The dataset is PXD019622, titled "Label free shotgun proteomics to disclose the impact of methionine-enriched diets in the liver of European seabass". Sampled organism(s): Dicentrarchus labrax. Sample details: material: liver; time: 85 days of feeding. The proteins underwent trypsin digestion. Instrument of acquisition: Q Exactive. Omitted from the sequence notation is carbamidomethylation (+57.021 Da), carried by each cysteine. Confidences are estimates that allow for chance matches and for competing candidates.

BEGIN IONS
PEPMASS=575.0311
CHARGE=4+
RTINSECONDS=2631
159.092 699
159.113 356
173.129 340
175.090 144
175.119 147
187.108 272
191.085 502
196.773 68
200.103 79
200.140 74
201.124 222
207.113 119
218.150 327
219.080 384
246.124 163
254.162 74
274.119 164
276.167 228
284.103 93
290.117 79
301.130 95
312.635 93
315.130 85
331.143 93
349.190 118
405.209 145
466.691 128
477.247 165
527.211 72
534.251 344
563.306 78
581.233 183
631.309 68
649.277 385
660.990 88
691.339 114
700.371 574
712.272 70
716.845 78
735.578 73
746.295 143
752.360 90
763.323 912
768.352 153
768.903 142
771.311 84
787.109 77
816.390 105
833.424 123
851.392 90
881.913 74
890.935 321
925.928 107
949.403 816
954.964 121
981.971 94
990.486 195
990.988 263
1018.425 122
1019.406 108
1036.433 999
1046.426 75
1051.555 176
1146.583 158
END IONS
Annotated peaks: y2+ = 218.150 | y3+ = 349.190 | y4+ = 477.247 | y10+ = 1146.583 | y12++ = 700.371 | y13++ = 768.903 | y14++ = 833.424 | y15++ = 890.935 | y16++ = 954.964 | y17++ = 990.486 | b2+ = 187.108 | y2-H2O+ = 200.140 | y2-NH3+ = 201.124 | y17-NH3++ = 981.971 | a2+ = 159.113 | internal SMA = 290.117 | internal AQD = 315.130 | internal MAQ = 331.143 | y17++ 13C = 990.988
Ranked matches: {"VSMAQDEHPRPQTTLEQMAK": "99%"}
Calculated monoisotopic mass: 2296.0940 Da | Precursor error: +0.6 ppm | Explained intensity: 29% | Bond coverage: 11 of 19 | Source protein: Acetyl-CoA acyltransferase 2 (acaa2, A0A8C4E4N7) | Residues: 239-258